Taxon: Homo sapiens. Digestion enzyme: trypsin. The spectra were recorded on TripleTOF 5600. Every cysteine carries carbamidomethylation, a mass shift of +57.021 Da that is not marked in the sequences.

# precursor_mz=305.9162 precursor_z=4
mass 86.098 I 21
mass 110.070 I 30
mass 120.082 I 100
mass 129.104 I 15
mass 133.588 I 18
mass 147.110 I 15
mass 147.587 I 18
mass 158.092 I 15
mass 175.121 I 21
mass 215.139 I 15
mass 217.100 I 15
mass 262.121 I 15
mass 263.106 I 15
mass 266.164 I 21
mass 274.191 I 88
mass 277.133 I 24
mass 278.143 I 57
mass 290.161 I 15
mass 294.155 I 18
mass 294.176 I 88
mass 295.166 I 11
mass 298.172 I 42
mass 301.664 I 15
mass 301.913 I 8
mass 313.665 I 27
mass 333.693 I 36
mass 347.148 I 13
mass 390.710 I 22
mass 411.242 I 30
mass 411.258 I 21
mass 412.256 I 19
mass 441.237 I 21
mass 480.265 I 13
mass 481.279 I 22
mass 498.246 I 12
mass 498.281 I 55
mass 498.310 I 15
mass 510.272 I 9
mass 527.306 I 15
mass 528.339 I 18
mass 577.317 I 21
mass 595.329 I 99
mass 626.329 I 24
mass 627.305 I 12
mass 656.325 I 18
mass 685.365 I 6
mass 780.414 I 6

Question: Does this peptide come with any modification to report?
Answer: No modifications to list.

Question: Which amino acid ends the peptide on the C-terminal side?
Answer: That is arginine (R).

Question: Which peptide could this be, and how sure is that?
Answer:
- RHFNAPSHVR [firm, 99%]

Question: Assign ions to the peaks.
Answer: y1 (175.121); y2 (274.191); y3 (411.242); y4 (498.281); y5 (595.329); y5^2 (298.172); y6^2 (333.693); y7 (780.414); y7^2 (390.710); b2^2 (147.587); b3 (441.237); b4^2 (278.143); b5^2 (313.665); y1-NH3 (158.092); y4-H2O (480.265); y5-H2O (577.317); p-NH3^4 (301.664); int FN (262.121); H immonium (110.070); F immonium (120.082); p-NH3^4 M+1 (301.913)